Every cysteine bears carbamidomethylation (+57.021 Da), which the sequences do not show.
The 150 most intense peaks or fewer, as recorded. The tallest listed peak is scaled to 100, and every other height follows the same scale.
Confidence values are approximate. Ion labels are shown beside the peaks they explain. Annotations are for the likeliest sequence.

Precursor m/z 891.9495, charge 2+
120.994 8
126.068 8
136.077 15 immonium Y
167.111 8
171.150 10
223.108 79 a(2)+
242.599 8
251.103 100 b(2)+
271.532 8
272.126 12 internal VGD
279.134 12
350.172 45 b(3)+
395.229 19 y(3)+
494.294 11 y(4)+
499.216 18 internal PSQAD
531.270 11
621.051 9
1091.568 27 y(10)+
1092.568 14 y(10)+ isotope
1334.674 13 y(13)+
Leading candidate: SYVVGDAPSQADVVTFK
Certainty: 90%
Modifications: none
Intensity explained: 81%
Backbone bonds with an ion: 6 of 16
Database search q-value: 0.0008
Protein: Elongation factor 1-beta (KXV57_005059, A0A229WFX8)
Protein's organism: Aspergillus fumigatus
Precursor neutral mass: 1781.884 Da
Order not shown by the fragments: S1-Y2, G5-A7, P8-V13, T15-K17

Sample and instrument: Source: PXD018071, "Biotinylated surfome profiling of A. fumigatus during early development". Organism(s): Aspergillus fumigatus CEA10. Sample conditions: strain: CEA10; extract: SDS buffer extract. Digest: trypsin. Which instrument? Q Exactive HF.